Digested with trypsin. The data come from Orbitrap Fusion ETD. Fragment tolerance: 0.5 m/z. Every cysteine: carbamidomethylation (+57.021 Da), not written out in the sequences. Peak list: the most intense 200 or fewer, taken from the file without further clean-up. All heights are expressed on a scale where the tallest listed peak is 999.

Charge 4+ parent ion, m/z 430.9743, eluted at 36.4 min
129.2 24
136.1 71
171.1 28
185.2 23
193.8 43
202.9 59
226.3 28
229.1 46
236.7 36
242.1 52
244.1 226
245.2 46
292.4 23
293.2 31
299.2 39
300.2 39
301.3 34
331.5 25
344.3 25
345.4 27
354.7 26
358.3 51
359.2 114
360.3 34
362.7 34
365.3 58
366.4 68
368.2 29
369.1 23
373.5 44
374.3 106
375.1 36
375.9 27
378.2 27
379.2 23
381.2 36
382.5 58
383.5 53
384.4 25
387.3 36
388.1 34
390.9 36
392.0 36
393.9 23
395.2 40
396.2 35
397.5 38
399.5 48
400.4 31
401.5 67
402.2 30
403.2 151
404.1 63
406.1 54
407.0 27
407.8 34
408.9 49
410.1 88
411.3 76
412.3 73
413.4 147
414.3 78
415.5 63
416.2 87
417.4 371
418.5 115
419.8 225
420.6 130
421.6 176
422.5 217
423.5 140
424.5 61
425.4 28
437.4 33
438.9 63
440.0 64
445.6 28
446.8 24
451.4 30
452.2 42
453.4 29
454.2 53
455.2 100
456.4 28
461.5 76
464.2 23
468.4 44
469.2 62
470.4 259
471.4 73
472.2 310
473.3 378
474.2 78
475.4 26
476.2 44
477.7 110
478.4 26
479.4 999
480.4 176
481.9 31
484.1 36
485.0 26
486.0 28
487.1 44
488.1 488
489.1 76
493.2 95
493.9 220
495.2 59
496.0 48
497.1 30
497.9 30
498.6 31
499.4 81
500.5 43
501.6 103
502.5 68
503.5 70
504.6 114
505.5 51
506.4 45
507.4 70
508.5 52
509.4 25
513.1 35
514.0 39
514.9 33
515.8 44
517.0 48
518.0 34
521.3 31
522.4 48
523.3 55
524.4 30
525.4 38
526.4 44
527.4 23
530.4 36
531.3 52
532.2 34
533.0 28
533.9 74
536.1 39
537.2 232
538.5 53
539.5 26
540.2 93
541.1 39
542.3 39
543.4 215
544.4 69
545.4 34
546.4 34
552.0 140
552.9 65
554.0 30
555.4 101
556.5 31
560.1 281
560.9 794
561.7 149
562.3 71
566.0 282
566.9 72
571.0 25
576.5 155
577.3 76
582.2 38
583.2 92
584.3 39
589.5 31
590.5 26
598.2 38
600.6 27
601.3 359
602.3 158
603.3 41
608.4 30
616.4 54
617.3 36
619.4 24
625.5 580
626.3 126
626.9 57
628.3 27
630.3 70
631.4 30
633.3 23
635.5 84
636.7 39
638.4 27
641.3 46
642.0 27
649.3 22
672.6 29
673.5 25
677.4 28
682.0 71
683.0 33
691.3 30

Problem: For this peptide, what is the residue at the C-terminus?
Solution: K, lysine.

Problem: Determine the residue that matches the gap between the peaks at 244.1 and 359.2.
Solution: The gap amounts to 115.1; the matching residue is aspartate (D) at residue mass 115.0.

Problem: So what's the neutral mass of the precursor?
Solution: Neutral mass = 4 × (m/z − 1.00728) = 1719.868 Da.

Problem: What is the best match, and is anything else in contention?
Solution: ERKESLDVYELDPK (98%)

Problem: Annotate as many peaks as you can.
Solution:
- y2, 244.1
- y3, 359.2
- y4, 472.2
- y5, 601.3
- b4, 543.4
- b9++, 560.9
- b10++, 625.5
- b10+++, 417.4
- b11+++ or y4-NH3, 455.2
- b8++ or y12+++, 479.4
- y3 isotope, 360.3
- b4 isotope, 544.4
- y5 isotope, 602.3